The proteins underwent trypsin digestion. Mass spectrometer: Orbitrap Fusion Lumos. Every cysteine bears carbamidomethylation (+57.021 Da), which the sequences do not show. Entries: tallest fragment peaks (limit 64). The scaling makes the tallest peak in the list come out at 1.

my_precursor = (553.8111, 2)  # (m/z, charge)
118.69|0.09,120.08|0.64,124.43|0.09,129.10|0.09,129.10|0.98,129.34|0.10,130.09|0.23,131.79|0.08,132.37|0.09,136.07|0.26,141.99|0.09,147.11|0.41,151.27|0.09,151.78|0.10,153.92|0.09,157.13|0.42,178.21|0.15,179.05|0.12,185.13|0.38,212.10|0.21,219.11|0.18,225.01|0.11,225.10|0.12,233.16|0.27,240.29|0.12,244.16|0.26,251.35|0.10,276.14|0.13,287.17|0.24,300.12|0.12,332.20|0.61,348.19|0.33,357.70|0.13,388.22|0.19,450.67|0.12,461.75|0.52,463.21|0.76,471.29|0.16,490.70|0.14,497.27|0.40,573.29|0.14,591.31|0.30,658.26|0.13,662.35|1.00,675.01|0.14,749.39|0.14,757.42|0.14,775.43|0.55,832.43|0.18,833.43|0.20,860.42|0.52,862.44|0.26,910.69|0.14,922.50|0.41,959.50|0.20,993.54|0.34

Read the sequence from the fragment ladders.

The precursor has m/z 553.8111 and charge 2+, which gives a neutral mass of 1105.608 Da.

Start at 19.018 (water plus a proton) and follow the y series from the C-terminus:
y1 147.11: +128.09 = K
y ion 348.19: +201.08 = perhaps N + S (order unknown)
y ion 463.21: +115.02 = a mass that would fit D
y ion 591.31: +128.10 = K
y ion 662.35: +71.04 = A
y ion 775.43: +113.08 = L/I
y ion 922.50: +147.07 = F
y ion 993.54: +71.04 = A
The gap from the last y ion to the whole peptide (MH+) is 113.07, which corresponds to L/I

b-ion ladder, read starting at the N-terminus, from a single proton (1.007):
b2 185.13: +184.12 = perhaps A + L/I (order unknown)
b3 332.20: +147.07 = F

That gives LAFLAK{115.02}{201.08}K; these steps do not settle the rest. L = Leu or Ile.

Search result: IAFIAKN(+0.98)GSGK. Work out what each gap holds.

N(+0.98) accounts for the 115.02 gap (calc. 115.027).
GSG accounts for the 201.08 gap (calc. 201.075).
The whole peptide comes to 1105.613 Da, against 1105.608 measured.

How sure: 0.99
What each peak is:
120.08,F immonium
129.10,y1-H2O
130.09,y1-NH3
147.11,y1
157.13,a2
185.13,b2
219.11,int(AF)
332.20,b3
348.19,y4
388.22,y8++
461.75,y9++
463.21,y5
497.27,y10++
573.29,y6-H2O
591.31,y6
662.35,y7
757.42,y8-H2O
775.43,y8
922.50,y9
993.54,y10